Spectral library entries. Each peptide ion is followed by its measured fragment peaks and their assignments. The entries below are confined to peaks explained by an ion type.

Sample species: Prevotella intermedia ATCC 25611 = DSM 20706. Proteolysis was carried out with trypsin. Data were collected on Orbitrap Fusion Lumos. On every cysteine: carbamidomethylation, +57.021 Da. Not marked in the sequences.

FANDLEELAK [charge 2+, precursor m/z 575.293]
86.0961 10 imm. L/I
120.0805 100 imm. F
129.1020 10 y_1-H2O
130.0861 3 y_1-NH3
147.1125 9 y_1
157.1334 10 int. LA-CO
185.1281 3 int. LA
186.0872 4 int. AN
191.1177 62 a_2
215.1386 2 int. LE-CO
218.1499 10 y_2
219.1126 30 b_2
230.0772 5 int. ND
243.1332 2 int. LE
301.1143 4 int. AND
331.2340 10 y_3
333.1559 3 b_3
343.1609 5 int. NDL
372.1760 4 int. LEE
442.2671 3 y_4-H2O
448.1830 4 b_4
460.2767 11 y_4
472.2032 4 int. NDLE
487.2030 4 int. DLEE
571.3084 5 y_5-H2O
589.3190 20 y_5
702.4028 18 y_6
817.4294 21 y_7
914.4452 10 y_8-NH3
931.4720 62 y_8
985.4828 7 y_9-NH3
1002.5092 29 y_9
Match probability: 99%

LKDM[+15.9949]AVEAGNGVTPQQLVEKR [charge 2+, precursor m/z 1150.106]
175.1185 33 y_1
242.1855 8 b_2
263.0692 11 int. DM[+15.9949]
303.2135 32 y_2
334.1064 12 int. DM[+15.9949]A
357.2122 8 b_3
432.2565 23 y_3
433.1748 15 int. DM[+15.9949]AV
504.2499 7 b_4
511.2873 10 b_5-CH4SO
531.3220 10 y_4
566.3329 6 int. PQQLV
610.3555 16 b_6-CH4SO
646.3602 13 a_6
674.3570 15 b_6
772.4598 9 y_6
803.3966 9 b_7
810.4388 10 b_8-CH4SO
874.4352 10 b_8
900.5222 8 y_7
972.0029 8 y_18^2+
980.5496 11 y_8-NH3
997.5768 100 y_8
1029.5172 7 y_19^2+
1045.4889 10 b_10
1098.6246 59 y_9
1118.1067 85 precursor-CH4SO^2+
1141.1051 8 precursor-H2O^2+
1197.6921 15 y_10
1254.7135 38 y_11
1302.6346 9 b_13
1368.7577 18 y_12
1408.7629 13 y_13-NH3
1425.7787 83 y_13
1479.7908 8 y_14-NH3
1496.8156 60 y_14
1607.8531 15 y_15-H2O
1625.8577 74 y_15
1724.9272 26 y_16
1795.9646 11 y_17
Match probability: 99%

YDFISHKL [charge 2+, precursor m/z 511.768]
84.0802 4 imm. K-NH3
86.0958 9 imm. L/I
110.0707 6 imm. H
120.0802 28 imm. F
136.0751 100 imm. Y
197.1027 2 int. SH-CO
225.0973 8 int. SH
243.1701 1 y_2-NH3
251.1019 20 a_2
260.1963 12 y_2
266.1603 5 int. HK
279.0969 27 b_2
353.1921 8 int. SHK
372.7231 9 y_6^2+
397.2557 8 y_3
426.1656 6 b_3
430.2348 3 y_7^2+
466.2757 4 y_4-H2O
484.2866 21 y_4
485.2496 3 int. FISH
597.3708 10 y_5
726.4285 3 y_6-H2O
744.4387 18 y_6
841.4565 2 y_7-H2O
859.4642 15 y_7
Match probability: 99%